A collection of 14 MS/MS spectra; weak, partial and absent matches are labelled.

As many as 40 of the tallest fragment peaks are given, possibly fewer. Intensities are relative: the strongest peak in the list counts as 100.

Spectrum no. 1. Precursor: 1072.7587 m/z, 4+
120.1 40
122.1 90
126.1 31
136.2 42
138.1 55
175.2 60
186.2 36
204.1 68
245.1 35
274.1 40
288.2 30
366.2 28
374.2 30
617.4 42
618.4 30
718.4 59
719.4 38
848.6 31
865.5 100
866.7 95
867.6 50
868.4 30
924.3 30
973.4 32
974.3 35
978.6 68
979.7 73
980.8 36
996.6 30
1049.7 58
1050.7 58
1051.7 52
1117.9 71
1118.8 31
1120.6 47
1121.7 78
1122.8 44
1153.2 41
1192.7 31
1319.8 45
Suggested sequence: not identified

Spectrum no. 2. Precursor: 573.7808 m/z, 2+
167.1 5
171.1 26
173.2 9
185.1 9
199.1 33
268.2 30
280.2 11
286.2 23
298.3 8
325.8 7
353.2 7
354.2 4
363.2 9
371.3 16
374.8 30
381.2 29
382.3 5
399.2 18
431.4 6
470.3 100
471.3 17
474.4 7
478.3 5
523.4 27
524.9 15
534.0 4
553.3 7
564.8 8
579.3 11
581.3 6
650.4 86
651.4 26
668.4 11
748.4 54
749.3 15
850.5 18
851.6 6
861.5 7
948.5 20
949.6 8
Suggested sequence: TPSLPT(ph)PPTR
Assignment confidence: 0.98
Competing matches: none
Molecular formula: C47H80N13O18P; Cleavages seen: 5 of 9; Source protein: Microtubule-associated protein tau (MAPT, P10636); Location: 529-538
Annotated peaks: 470.3 -> y4, 748.4 -> y6, 374.8 -> y6^2, 861.5 -> y7, 431.4 -> y7^2, 948.5 -> y8, 523.4 -> y9^2, 199.1 -> b2, 286.2 -> b3, 399.2 -> b4, 553.3 -> y5-H3PO4, 650.4 -> y6-H3PO4, 325.8 -> y6-H3PO4^2, 850.5 -> y8-H3PO4, 474.4 -> y9-H3PO4^2, 268.2 -> b3-H2O, 381.2 -> b4-H2O, 478.3 -> b5-H2O, 579.3 -> b6-H3PO4, 171.1 -> a2, 371.3 -> a4, 524.9 -> parent-H3PO4^2, 564.8 -> parent-H2O^2, 471.3 -> y4+i, 749.3 -> y6+i, 851.6 -> y8-H3PO4+i, 949.6 -> y8+i

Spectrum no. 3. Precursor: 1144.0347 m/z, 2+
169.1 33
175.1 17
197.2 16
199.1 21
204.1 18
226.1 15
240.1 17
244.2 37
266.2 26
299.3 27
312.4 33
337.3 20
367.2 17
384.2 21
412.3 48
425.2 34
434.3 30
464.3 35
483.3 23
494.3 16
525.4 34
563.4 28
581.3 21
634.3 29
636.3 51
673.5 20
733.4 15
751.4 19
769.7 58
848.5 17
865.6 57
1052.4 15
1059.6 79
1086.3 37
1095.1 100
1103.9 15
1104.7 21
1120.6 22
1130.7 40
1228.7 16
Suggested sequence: unknown

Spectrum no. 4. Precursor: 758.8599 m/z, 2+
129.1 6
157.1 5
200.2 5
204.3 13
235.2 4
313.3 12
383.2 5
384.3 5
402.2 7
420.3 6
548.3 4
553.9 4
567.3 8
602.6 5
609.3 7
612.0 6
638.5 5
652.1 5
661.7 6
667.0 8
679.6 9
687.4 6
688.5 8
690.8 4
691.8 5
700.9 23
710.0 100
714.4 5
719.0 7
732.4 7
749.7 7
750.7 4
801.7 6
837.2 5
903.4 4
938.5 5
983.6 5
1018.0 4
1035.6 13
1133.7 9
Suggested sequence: ALQAPHS(ph)PSKTDGK
Assignment confidence: 0.95
Competing matches: none
Molecular formula: C61H102N19O24P; Cleavages seen: 7 of 13; Source protein: Pre-B-cell leukemia transcription factor-interacting protein 1 (PBXIP1, Q96AQ6); Location: 37-50
Annotated peaks: 204.3 -> y2, 420.3 -> y4, 548.3 -> y5, 732.4 -> y7, 1133.7 -> y10, 567.3 -> y10^2, 667.0 -> y12^2, 313.3 -> b3, 384.3 -> b4, 129.1 -> y1-H2O, 402.2 -> y4-H2O, 938.5 -> y9-H3PO4, 1035.6 -> y10-H3PO4, 553.9 -> y11-H3PO4^2, 687.4 -> b7-H3PO4, 710.0 -> parent-H3PO4^2

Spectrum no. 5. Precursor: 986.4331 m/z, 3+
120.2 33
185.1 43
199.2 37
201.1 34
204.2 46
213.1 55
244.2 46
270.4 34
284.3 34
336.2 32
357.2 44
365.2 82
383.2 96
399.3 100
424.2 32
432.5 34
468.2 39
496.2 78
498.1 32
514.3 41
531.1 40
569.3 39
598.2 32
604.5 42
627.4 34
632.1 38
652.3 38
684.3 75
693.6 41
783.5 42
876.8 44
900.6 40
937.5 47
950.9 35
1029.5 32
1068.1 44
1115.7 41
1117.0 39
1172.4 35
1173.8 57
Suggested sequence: unidentified

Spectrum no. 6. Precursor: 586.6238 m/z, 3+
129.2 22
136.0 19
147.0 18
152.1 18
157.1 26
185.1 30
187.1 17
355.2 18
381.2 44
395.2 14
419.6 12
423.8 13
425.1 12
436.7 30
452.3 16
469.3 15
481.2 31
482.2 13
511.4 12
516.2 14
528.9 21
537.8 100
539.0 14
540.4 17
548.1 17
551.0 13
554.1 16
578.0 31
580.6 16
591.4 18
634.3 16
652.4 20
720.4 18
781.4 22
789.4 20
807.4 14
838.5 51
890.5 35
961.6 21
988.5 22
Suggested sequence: TRS(ph)PSPTLGESLAPHK
Assignment confidence: 0.40
Competing matches: T(ph)RSPSPTLGESLAPHK (0.35); TRSPS(ph)PTLGESLAPHK (0.20)
Localization is not certain.
Source protein: Pleckstrin homology-like domain family B member 1 (PHLDB1, Q86UU1); Location: 516-531
Annotated peaks under the best match: 147.0 -> y1, 381.2 -> y3, 452.3 -> y4, 652.4 -> y6, 781.4 -> y7, 838.5 -> y8, 425.1 -> b3, 807.4 -> b7, 129.2 -> y1-H2O, 634.3 -> y6-H2O, 789.4 -> b7-H2O, 355.2 -> b7-H3PO4^2, 580.6 -> parent-H2O^3

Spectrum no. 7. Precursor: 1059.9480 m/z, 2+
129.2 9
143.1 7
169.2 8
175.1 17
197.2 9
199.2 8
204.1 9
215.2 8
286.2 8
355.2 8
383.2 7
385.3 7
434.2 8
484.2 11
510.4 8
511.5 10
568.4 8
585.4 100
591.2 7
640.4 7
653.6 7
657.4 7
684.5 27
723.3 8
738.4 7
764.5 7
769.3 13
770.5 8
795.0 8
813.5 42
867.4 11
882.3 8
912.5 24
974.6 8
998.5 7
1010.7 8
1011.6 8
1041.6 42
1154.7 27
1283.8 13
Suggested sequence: AVDS(ph)SS(ph)EEIEVEVPVVDR
Assignment confidence: 0.35
Competing matches: AVDS(ph)S(ph)SEEIEVEVPVVDR (0.35); AVDSS(ph)S(ph)EEIEVEVPVVDR (0.25)
Localization is not certain.
Source protein: Soluble lamin-associated protein of 75 kDa (FAM169A, Q9Y6X4); Location: 632-649
Annotated peaks under the best match: 175.1 -> y1, 585.4 -> y5, 684.5 -> y6, 813.5 -> y7, 912.5 -> y8, 1041.6 -> y9, 1154.7 -> y10, 1283.8 -> y11, 286.2 -> b3, 568.4 -> y5-NH3, 355.2 -> b4-H3PO4, 738.4 -> b7-H3PO4, 867.4 -> b8-H3PO4, 143.1 -> a2

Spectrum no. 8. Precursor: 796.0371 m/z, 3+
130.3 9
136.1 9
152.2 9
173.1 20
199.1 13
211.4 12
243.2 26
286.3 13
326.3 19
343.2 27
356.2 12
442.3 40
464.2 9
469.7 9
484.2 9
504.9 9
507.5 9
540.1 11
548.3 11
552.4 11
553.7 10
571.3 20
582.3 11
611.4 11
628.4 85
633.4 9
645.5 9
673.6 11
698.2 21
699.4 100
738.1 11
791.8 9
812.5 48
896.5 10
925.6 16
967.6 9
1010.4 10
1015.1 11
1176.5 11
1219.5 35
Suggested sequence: TALPTSGS(ph)S(ph)AGELELLAGEVPAR
Assignment confidence: 0.35
Competing matches: TALPT(ph)S(ph)GSSAGELELLAGEVPAR (0.20); TALPTS(ph)GSS(ph)AGELELLAGEVPAR (0.15); TALPTS(ph)GS(ph)SAGELELLAGEVPAR (0.15)
Localization is not certain.
Source protein: Epsin-1 (EPN1, Q9Y6I3); Location: 412-434
Annotated peaks under the best match: 343.2 -> y3, 442.3 -> y4, 699.4 -> y7, 812.5 -> y8, 925.6 -> y9, 173.1 -> b2, 286.3 -> b3, 484.2 -> b5, 1219.5 -> b12, 326.3 -> y3-NH3, 571.3 -> y5 or b6, 611.4 -> y6-NH3 or b7-NH3, 628.4 -> y6 or b7

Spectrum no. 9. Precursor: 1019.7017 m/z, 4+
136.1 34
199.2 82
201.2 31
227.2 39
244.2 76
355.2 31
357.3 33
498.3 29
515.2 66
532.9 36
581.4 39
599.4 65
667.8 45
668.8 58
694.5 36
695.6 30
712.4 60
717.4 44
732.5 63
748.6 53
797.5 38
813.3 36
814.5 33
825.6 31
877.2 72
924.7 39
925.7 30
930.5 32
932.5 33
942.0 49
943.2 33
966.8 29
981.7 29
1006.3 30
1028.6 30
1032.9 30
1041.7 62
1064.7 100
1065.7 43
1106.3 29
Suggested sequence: unknown

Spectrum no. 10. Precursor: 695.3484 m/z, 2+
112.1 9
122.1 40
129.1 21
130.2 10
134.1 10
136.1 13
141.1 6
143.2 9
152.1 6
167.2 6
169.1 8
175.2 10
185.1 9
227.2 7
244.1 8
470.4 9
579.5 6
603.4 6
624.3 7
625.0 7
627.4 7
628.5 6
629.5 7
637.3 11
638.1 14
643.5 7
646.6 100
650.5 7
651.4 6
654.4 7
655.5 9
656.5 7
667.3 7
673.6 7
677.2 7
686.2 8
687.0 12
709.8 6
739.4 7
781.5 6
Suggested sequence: unidentified

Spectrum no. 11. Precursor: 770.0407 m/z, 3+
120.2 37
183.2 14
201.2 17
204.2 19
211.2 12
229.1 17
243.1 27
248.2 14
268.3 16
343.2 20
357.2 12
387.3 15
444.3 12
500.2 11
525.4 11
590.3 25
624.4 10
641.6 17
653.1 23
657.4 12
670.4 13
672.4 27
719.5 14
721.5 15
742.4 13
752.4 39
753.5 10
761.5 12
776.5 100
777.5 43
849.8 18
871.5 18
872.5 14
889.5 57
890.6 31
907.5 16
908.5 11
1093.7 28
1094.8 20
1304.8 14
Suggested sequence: DLQSS(ph)PPSLPLGFLGEGDAVTK
Assignment confidence: 0.80
Competing matches: DLQSSPPS(ph)LPLGFLGEGDAVTK (0.15)
Localization is not certain.
Source protein: Transcription factor SOX-13 (SOX13, Q9UN79); Location: 331-352
Annotated peaks under the best match: 248.2 -> y2, 590.3 -> y6, 776.5 -> y8, 889.5 -> y9, 752.4 -> y15^2, 849.8 -> y17^2, 229.1 -> b2, 357.2 -> b3, 444.3 -> b4, 871.5 -> y9-H2O, 211.2 -> b2-H2O, 907.5 -> b9-H3PO4, 201.2 -> a2, 120.2 -> imm F, 777.5 -> y8+i, 890.6 -> y9+i, 908.5 -> b9-H3PO4+i

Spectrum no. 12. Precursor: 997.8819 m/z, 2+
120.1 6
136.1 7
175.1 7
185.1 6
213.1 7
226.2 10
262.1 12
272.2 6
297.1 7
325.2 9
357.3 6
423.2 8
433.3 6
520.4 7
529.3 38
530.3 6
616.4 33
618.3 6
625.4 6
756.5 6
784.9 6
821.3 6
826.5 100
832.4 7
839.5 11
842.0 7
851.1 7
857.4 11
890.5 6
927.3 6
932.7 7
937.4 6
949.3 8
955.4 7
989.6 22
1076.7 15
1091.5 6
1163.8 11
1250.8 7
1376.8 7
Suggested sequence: SS(ph)S(ph)VGS(ph)SSSYPISPAVSR
Assignment confidence: 0.20
Competing matches: S(ph)S(ph)SVGS(ph)SSSYPISPAVSR (0.20); S(ph)SS(ph)VGS(ph)SSSYPISPAVSR (0.20); S(ph)S(ph)SVGSS(ph)SSYPISPAVSR (0.05)
Localization is not certain.
Annotated peaks under the best match: 175.1 -> y1, 262.1 -> y2, 529.3 -> y5, 616.4 -> y6, 826.5 -> y8, 989.6 -> y9, 1076.7 -> y10, 1163.8 -> y11, 832.4 -> b7, 1376.8 -> y14-H3PO4, 423.2 -> b4-H3PO4, 821.3 -> b8-H3PO4, 136.1 -> imm Y, 530.3 -> y5+i

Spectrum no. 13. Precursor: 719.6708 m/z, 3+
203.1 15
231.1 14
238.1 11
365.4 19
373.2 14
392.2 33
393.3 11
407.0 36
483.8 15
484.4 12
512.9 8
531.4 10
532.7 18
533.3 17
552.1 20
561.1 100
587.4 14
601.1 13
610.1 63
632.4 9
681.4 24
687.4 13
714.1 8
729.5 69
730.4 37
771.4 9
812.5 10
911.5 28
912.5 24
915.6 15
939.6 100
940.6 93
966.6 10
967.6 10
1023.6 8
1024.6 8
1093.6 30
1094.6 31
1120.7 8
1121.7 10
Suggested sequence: no confident match

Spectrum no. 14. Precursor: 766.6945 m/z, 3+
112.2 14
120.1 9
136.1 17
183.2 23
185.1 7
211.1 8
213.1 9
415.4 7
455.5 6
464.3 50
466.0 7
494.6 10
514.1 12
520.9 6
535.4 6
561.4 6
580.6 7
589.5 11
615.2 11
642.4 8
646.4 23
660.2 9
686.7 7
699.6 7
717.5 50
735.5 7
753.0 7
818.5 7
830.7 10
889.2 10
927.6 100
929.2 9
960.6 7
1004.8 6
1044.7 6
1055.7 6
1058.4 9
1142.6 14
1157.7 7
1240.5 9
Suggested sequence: unknown

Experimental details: The biological material was derived from Homo sapiens. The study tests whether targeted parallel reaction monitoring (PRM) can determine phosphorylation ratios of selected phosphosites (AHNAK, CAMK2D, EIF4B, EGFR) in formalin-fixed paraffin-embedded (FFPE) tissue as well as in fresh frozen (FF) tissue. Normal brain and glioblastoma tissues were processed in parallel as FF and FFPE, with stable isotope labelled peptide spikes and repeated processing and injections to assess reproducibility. Instrument for these spectra: Orbitrap Fusion Lumos. Low-resolution MS/MS; allow 0.5 m/z on fragment masses.